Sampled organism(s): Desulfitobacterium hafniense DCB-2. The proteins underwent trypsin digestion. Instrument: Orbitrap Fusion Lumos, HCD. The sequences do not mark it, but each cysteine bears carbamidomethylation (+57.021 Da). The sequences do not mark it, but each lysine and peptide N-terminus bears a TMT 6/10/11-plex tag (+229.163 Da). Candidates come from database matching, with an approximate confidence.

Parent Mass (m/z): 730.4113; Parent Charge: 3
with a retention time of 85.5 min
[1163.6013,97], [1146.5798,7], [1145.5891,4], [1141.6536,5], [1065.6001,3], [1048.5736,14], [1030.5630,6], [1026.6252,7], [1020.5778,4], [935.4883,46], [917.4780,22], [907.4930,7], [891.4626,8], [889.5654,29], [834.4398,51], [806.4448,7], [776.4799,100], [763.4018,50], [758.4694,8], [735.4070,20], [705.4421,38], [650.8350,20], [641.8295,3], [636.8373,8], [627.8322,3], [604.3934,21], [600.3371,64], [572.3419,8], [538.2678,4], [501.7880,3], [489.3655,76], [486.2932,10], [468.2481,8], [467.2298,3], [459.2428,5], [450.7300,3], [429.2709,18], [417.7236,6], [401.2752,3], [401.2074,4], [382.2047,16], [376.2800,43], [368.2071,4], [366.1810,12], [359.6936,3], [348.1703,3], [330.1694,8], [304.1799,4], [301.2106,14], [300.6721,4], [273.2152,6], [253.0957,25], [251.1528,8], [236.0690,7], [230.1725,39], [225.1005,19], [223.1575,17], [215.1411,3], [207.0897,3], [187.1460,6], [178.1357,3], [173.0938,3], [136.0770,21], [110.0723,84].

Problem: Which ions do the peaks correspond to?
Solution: y_1 +K 376.2800; y_2 +I 489.3655; y_3 +D 604.3934; y_4 +T 705.4421; y_5 +A 776.4799; y_6 +I 889.5654; y_7 +H 1026.6252; y_8 +D 1141.6536; b_1 +A 301.2106; b_2 +Q 429.2709; b_3 +G 486.2932; b_4 +N 600.3371; b_5 +Y 763.4018; b_6 +A 834.4398; b_7 +T 935.4883; b_8 +I 1048.5736; b_9 +D 1163.6013; b_10^2+ +H 650.8350; y_5-H2O 758.4694; b_7-H2O 917.4780; b_8-H2O 1030.5630; b_9-H2O 1145.5891; b_9-NH3 1146.5798; b_10-H2O^2+ 641.8295; a_1 273.2152; a_2 401.2752; a_4 572.3419; a_5 735.4070; a_6 806.4448; a_7 907.4930; a_8 1020.5778; internal AT 173.0938; internal TI-CO 187.1460; internal TI 215.1411; internal HI-CO 223.1575; internal DH-CO 225.1005; internal HI 251.1528; internal DH 253.0957; internal TID 330.1694; internal IDH 366.1810; internal ATID 401.2074; internal TIDH 467.2298; imm H 110.0723; imm Y 136.0770; tag ion 230.1725

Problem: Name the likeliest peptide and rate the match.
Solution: AQGNYATIDHIATDIK
Match probability: 99%
Also possible: none

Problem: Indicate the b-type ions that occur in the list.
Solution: b1, b2, b3, b4, b5, b6, b7, b8, b9 and b10.